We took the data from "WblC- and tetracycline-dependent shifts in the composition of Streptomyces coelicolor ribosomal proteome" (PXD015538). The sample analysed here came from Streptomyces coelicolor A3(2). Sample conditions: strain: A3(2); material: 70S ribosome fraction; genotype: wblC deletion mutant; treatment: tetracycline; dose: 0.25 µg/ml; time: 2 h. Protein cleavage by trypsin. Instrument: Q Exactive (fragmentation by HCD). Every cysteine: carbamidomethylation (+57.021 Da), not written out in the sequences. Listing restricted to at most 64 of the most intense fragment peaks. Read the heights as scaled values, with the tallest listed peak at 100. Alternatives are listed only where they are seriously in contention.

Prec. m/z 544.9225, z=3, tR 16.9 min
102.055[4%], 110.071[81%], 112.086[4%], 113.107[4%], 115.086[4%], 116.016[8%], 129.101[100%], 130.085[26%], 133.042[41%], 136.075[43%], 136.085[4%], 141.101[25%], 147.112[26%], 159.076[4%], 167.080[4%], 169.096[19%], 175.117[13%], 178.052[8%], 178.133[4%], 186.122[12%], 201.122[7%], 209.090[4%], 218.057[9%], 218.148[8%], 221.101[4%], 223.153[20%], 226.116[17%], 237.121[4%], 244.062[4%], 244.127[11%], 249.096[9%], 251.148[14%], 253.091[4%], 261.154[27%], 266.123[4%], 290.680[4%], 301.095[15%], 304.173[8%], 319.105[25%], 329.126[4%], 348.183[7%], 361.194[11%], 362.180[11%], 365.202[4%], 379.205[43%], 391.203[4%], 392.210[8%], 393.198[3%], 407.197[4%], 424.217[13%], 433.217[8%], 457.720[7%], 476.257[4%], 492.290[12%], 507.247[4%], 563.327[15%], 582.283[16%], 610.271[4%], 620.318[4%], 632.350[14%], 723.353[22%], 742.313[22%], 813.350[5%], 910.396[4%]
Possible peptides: {"LQHIACPACGTYNK": "high, 99%"}
Modified residues: only the fixed ones | Chemical formula: C69H109N21O21S2 | Monoisotopic mass: 1631.7548 Da | Share of listed intensity explained: 76% | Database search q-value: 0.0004 | Organism: Streptomyces coelicolor | Residues the ladder does not order: L1-H3, G10-T11
Ion assignments: imm H 110.071, y(1)-H2O 129.101, y(1)-NH3 130.085, imm C(cam) 133.042, imm Y 136.075, internal PA-CO 141.101, y(1) 147.112, internal GT 159.076, internal PA 169.096, internal CG 218.057, internal HI-CO 223.153, y(2)-NH3 244.127, internal HI 251.148, y(2) 261.154, internal QH 266.123, internal CGT-H2O 301.095, internal CGT 319.105, internal ACP 329.126, b(3)-H2O 361.194, b(6)++ 362.180, b(3) 379.205, y(3) 424.217, b(4) 492.290, y(4)-H2O 507.247, b(5) 563.327, y(5) 582.283, b(6) 723.353, y(6) 742.313, y(7) 813.350, y(8) 910.396